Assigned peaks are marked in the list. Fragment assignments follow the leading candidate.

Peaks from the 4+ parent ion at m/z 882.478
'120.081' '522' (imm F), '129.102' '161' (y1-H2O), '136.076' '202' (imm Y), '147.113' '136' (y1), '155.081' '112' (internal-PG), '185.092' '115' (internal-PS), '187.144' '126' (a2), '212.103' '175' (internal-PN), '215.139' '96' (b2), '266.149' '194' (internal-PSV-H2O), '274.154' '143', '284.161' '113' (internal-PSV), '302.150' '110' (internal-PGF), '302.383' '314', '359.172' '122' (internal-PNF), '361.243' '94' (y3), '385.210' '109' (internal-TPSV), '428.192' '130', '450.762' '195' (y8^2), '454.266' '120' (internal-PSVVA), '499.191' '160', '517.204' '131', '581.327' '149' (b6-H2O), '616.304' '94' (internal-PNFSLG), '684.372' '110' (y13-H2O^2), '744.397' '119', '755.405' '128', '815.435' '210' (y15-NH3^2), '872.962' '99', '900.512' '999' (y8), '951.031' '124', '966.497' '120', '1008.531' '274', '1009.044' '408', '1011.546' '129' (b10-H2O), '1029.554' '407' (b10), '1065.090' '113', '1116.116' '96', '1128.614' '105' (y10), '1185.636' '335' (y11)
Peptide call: LTPSVTPVYAPGFPSVVAPNFSLGVEPNSLQTLK, probability 0.60

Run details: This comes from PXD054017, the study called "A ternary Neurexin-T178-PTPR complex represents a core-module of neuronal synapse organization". Species listed for the study: Mus musculus and Rattus norvegicus. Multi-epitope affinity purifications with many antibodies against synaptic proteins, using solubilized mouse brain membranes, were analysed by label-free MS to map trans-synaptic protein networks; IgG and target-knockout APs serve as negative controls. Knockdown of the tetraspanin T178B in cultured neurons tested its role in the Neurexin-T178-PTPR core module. Sample details: material: brain membrane fraction; treatment: none (input membranes); method: Q Exactive HF-X, HCD top25. Digest: trypsin. Fragmentation | HCD.